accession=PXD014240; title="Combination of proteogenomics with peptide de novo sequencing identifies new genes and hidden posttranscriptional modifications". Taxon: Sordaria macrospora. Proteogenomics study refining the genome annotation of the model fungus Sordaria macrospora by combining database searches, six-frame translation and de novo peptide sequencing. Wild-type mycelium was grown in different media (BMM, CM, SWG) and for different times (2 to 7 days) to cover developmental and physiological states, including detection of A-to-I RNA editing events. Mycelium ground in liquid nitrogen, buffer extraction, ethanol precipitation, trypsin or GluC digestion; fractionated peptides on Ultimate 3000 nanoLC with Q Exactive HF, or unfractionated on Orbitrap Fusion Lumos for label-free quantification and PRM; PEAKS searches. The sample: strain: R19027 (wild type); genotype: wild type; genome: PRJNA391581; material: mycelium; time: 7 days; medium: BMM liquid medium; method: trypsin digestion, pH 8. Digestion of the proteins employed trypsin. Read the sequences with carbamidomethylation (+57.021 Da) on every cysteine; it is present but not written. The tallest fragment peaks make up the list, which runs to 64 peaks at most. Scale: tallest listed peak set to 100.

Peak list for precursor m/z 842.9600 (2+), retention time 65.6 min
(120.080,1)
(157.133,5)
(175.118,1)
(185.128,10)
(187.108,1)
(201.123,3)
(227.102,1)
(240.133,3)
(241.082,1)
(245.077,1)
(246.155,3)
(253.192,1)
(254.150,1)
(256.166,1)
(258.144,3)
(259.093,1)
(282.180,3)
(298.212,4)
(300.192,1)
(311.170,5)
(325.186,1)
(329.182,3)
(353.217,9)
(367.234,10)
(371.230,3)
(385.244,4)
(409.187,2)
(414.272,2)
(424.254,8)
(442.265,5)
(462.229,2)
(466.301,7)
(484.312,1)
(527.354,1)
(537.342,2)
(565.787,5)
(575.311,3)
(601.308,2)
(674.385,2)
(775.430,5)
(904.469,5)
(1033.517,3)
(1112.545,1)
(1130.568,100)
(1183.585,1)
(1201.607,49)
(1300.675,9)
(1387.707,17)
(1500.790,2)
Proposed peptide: ALISVAPEETVLSQ[+0.9840]AR 0.98
Mods: deamidation on Q14
Formula: C73H125N19O26
Monoisotopic mass: 1683.9043 Da
Share of listed intensity explained: 86%
Cleavages seen: 13 of 15
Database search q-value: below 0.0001
Source protein: Amidase domain-containing protein (SMACR_07005, A0A8S8ZT19)
Order not fixed by the main ion series: A1-L2, S13-Q14
Peak labels:
  1130.568 y10
  1201.607 y11
  1387.707 y13
  185.128 b2
  367.234 b4-H2O
  1300.675 y12
  466.301 b5-H2O
  565.787 y10++
  904.469 y8
  157.133 a2
  775.430 y7
  298.212 b3
  385.244 b4
  282.180 internal ISV-H2O
  258.144 internal SVA
  575.311 y5
  371.230 internal ISVA
  240.133 internal SVA-H2O
  1033.517 y9
  246.155 y2
  201.123 internal IS
  462.229 y4
  537.342 b6-H2O
  674.385 y6
  1500.790 y14
  601.308 y11++
  1183.585 y11-H2O
  1112.545 y10-H2O
  300.192 internal ISV
  187.108 internal SV
  259.093 internal EE
  175.118 y1
  484.312 b5
  227.102 internal PE
  241.082 internal EE-H2O